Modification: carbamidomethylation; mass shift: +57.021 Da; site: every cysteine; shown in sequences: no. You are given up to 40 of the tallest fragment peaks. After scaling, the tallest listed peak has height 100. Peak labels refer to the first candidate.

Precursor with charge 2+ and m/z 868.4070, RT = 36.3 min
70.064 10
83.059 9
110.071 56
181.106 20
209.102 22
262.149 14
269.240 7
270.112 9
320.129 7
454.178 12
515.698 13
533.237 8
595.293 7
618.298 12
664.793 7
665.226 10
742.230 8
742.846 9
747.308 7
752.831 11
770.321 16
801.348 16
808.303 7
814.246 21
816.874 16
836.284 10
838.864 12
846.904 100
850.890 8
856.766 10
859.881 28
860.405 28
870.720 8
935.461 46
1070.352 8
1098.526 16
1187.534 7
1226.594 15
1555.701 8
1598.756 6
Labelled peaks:
y2 +SR	262.149
y8	935.461
y9 +Y	1098.526
y13	1598.756
b2 +HA	209.102
b6	801.348
b11-NH3++	664.793
a2	181.106
p-NH3++	859.881
immonium P	70.064
immonium H	110.071
Best match: HAEEK[+43.0058]YPYGINESR (prob. 0.40)

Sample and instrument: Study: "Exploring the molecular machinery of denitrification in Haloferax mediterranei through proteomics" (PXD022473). The sample was prepared from Haloferax mediterranei ATCC 33500. Sample conditions: strain: R-4 (ATCC 33500); material: membrane fraction (detergent micelles); genotype: wild type; treatment: anaerobic with 50 mM nitrate (denitrifying); time: 6 days anaerobic incubation; medium: 20% salt water with 0.5% yeast extract; extract: Triton X-100 solubilised membrane proteins; method: reversed-phase peptide LC, positive ESI QTOF, Auto MS/MS. The sample was digested using trypsin. Fragmentation used: CID.